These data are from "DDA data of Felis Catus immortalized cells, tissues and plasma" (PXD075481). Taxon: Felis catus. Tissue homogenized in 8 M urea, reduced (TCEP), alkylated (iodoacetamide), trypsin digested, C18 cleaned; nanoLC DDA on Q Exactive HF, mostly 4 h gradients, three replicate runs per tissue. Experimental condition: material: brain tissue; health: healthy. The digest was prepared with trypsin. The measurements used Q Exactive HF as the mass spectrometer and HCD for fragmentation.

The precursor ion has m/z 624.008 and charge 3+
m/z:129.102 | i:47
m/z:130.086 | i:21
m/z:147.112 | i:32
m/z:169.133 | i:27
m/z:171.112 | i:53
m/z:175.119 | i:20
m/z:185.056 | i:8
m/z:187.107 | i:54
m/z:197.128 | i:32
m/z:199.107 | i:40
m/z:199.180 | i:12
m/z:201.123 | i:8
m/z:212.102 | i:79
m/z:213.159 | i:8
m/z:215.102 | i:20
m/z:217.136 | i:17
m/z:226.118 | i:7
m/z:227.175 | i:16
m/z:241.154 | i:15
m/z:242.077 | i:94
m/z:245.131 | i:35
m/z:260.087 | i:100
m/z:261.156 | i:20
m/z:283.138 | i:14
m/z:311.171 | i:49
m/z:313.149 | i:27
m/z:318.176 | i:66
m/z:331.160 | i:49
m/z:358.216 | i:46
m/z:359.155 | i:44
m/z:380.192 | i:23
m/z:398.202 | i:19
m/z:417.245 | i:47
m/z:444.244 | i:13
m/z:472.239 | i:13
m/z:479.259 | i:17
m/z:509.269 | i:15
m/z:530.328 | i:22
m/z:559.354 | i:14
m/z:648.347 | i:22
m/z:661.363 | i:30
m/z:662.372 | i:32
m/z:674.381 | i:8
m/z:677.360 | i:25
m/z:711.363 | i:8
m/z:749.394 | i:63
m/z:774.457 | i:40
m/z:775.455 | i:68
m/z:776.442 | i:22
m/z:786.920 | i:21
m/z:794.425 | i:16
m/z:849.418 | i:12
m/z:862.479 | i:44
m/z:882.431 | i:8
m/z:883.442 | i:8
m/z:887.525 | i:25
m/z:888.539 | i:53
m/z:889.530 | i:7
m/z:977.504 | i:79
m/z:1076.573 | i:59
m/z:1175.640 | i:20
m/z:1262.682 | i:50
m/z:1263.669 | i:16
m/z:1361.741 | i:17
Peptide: VPTPNVSVVDLTCRLEK - 0.99
Modified residues: none
Formula: C81H140N22O26S
Calculated mass: 1869.0030 Da
Intensity explained: 34%
Observed mass: 1869.002 Da
Order not shown by the fragments: V1-P2, P4-N5, C13-E16
Labelled peaks: y8 (977.50), y6 (749.39), y9 (1076.57), y11 (1262.68), internal PNV (311.17), y1-H2O (129.10), y7 (862.48), y1 (147.11), b2 (197.13), a2 (169.13), internal TPN (313.15), b7-H2O (677.36), y5 (648.35), y1-NH3 (130.09), y14++ (786.92), y10 (1175.64), internal PNVS (398.20), y12 (1361.74), b5 (509.27)